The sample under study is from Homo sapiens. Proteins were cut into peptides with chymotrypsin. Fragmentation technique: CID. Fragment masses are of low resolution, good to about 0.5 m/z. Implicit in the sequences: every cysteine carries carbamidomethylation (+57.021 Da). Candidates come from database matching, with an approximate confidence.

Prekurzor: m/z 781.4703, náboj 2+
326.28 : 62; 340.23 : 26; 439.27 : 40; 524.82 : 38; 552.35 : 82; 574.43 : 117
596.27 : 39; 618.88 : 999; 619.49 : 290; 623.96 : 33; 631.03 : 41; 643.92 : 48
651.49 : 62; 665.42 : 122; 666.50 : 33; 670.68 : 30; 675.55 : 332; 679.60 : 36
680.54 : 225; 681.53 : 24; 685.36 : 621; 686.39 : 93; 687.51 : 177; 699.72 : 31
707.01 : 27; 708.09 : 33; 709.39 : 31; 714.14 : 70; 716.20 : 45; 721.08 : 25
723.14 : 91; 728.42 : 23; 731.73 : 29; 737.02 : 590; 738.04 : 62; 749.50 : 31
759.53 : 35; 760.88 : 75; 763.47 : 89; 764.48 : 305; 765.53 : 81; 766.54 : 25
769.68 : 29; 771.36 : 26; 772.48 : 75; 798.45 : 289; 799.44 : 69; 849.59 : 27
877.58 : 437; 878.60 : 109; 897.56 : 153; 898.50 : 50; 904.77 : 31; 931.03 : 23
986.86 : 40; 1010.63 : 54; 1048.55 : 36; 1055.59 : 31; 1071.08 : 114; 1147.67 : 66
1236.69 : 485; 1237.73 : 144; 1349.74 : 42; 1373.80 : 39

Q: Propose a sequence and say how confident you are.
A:
1. VIIPELVLPNREVA (99%)

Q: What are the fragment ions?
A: 326.28 is b3 | 552.35 is b5 | 618.88 is y11++ | 665.42 is b6 | 666.50 is b6 13C | 675.55 is y12++ | 685.36 is y6 | 686.39 is y6 13C | 687.51 is b12++ | 723.14 is y13-H2O++ | 737.02 is b13++ | 764.48 is b7 | 765.53 is b7 13C | 772.48 is precursor-H2O++ | 798.45 is y7 | 799.44 is y7 13C | 849.59 is a8 | 877.58 is b8 | 878.60 is b8 13C | 897.56 is y8 | 898.50 is y8 13C | 1010.63 is y9 | 1236.69 is y11 | 1237.73 is y11 13C | 1349.74 is y12 | 1373.80 is b12

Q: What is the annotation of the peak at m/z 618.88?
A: The signal at m/z 618.88 corresponds to y11++, namely the last 11 residues (PELVLPNREVA), charge 2+.

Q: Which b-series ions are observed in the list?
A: b3, b5, b6, b7, b8, b12 and b13.